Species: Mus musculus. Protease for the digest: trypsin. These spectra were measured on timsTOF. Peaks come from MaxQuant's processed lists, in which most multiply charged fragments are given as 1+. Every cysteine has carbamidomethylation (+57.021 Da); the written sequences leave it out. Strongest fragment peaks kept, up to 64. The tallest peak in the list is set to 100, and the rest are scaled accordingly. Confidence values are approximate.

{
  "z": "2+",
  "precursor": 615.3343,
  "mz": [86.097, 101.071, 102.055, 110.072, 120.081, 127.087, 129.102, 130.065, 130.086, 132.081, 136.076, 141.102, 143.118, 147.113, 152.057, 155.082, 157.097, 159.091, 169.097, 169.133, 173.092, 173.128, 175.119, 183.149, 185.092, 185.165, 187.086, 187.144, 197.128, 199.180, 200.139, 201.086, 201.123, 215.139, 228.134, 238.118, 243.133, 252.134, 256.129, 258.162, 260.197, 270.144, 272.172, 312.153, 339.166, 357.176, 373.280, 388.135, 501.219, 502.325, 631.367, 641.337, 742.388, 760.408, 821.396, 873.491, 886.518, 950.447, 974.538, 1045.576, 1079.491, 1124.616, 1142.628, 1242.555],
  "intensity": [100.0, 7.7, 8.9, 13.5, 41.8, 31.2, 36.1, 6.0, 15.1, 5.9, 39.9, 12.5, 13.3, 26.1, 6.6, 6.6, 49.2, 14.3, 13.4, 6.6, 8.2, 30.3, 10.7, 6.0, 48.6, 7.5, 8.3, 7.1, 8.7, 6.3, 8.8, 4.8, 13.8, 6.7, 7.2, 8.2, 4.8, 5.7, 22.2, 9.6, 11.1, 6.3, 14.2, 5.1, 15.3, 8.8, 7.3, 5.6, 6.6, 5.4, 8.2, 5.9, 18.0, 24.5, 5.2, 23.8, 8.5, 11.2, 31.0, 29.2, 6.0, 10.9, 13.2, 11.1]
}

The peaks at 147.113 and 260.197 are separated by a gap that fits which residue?
The interval measures 113.084 and matches leucine or isoleucine (L/I), residue mass 113.084.

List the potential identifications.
{"SPATIEEELIK": "99%"}

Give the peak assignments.
L/I immonium (86.097), E immonium (102.055), y1-H2O (129.102), y1-NH3 (130.086), internal-PA-CO (141.102), y1 (147.113), internal-AT-H2O (155.082), a2 (157.097), internal-PA (169.097), internal-AT (173.092), b2 (185.092), internal-TI-CO (187.144), internal-TI-H2O (197.128), internal-TI (215.139), a3 (228.134), b3-H2O (238.118), internal-IE (243.133), internal-PAT-H2O (252.134), b3 (256.129), y2 (260.197), internal-PAT (270.144), b4-H2O (339.166), b4 (357.176), y3 (373.280), internal-EEE (388.135), internal-IEEE (501.219), y4 (502.325), y5 (631.367), y6 (760.408), y7 (873.491), y8 (974.538), y9 (1045.576), y10-H2O (1124.616), y10 (1142.628)

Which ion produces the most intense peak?
The ion observed at m/z 86.097 is L/I immonium. It represents the immonium ion of leucine or isoleucine.